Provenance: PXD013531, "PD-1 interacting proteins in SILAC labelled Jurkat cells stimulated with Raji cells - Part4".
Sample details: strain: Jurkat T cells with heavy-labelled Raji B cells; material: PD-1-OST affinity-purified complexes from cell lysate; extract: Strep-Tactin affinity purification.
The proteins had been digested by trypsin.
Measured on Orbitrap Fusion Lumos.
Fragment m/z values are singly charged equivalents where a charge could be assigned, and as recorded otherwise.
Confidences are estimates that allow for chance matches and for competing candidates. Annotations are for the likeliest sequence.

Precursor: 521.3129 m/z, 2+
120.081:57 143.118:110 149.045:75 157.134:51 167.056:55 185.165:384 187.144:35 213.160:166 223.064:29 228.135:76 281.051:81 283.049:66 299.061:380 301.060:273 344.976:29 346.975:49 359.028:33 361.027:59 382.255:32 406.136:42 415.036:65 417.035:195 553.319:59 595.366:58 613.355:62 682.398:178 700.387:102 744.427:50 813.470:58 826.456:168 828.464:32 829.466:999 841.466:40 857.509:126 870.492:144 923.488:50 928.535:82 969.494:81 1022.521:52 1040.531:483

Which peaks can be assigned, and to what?
  382.255 y3
  595.366 y5
  682.398 y6
  829.466 y7
  928.535 y8
  213.160 b2
  185.165 a2
  120.081 imm(F)

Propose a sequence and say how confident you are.
1. LVFSNVNLK(+8) (very strong, 99%)